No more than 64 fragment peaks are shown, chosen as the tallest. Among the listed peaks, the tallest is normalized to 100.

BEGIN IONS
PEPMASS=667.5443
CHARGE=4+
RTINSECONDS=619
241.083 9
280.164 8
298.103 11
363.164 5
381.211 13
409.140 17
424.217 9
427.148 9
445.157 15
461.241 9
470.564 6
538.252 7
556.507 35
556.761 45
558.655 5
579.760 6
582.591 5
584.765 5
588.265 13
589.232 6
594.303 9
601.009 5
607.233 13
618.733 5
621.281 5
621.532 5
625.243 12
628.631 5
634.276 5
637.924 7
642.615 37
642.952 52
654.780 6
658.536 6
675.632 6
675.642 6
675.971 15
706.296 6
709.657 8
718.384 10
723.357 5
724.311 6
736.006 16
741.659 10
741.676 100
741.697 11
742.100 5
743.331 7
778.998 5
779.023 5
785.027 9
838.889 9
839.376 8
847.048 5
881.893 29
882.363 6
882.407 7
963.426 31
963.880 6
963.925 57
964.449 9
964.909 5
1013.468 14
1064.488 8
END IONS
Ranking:
1. EGEEPTVYSDDEEPKDETARKNE (0.90)
Error: +0.5 ppm; Matched intensity: 50%; Bonds covered: 8 of 22; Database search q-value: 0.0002; Source protein: Membrane-associated progesterone receptor component 1 (Pgrmc1, O55022); Protein positions: 173-195; Protein's organism: Mus musculus; Observed mass: 2666.148 Da
Labelled peaks:
718.384 y6
424.217 y7++
594.303 y10++
723.357 y12++
881.893 y15++
588.265 y15+++
963.426 y16++
642.615 y16+++
675.642 y17+++
741.676 y19+++
445.157 b4
298.103 b3-H2O
427.148 b4-H2O
625.243 b6-H2O
724.311 b7-H2O
461.241 int PTVY
642.952 y16+++ iso1
963.925 y16++ iso1

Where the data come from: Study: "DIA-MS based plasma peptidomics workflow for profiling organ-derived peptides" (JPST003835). Taxonomy: Mus musculus. Sample details: material: liver; extract: endogenous peptide extract. Note that the peptides were measured with no protease digestion. The experiment used timsTOF HT as its mass spectrometer.